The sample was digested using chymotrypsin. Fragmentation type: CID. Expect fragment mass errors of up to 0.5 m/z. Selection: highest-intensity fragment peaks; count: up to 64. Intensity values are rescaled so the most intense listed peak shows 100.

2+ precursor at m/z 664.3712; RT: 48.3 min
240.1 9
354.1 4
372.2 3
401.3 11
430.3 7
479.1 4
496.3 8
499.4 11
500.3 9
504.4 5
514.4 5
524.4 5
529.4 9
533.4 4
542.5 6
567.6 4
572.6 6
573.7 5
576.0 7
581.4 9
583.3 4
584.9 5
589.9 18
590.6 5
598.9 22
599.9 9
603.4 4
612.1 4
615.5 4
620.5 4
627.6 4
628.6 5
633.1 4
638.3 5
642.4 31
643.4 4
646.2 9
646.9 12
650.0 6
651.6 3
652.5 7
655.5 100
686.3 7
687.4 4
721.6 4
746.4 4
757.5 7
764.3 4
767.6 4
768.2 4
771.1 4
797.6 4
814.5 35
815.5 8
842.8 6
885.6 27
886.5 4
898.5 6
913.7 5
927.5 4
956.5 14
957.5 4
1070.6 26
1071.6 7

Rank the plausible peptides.
EKNAAGDLQRLL, confident

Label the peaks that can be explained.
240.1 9 b2-H2O
354.1 4 b3-H2O
372.2 3 b3
401.3 11 y3
430.3 7 n/a
479.1 4 n/a
496.3 8 b5-H2O
499.4 11 n/a
500.3 9 n/a
504.4 5 n/a
514.4 5 b5
524.4 5 n/a
529.4 9 y4
533.4 4 n/a
542.5 6 n/a
567.6 4 n/a
572.6 6 n/a
573.7 5 n/a
576.0 7 n/a
581.4 9 n/a
583.3 4 n/a
584.9 5 n/a
589.9 18 b11-H2O²⁺
590.6 5 n/a
598.9 22 b11²⁺
599.9 9 n/a
603.4 4 n/a
612.1 4 n/a
615.5 4 n/a
620.5 4 n/a
627.6 4 n/a
628.6 5 n/a
633.1 4 n/a
638.3 5 n/a
642.4 31 y5
643.4 4 y5+i
646.2 9 n/a
646.9 12 n/a
650.0 6 n/a
651.6 3 n/a
652.5 7 n/a
655.5 100 prec-H2O²⁺
686.3 7 b7
687.4 4 b7+i
721.6 4 n/a
746.4 4 n/a
757.5 7 y6
764.3 4 n/a
767.6 4 n/a
768.2 4 n/a
771.1 4 n/a
797.6 4 n/a
814.5 35 y7
815.5 8 y7+i
842.8 6 n/a
885.6 27 y8
886.5 4 y8+i
898.5 6 n/a
913.7 5 n/a
927.5 4 b9
956.5 14 y9
957.5 4 y9+i
1070.6 26 y10
1071.6 7 y10+i

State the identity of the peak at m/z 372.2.
m/z 372.2 is due to b3, that is, the first 3 residues (EKN), charge 1+.

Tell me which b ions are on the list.
b3, b5, b7, b9 and b11.

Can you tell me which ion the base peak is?
For m/z 655.5, the assignment is prec-H2O²⁺: the whole peptide after loss of water.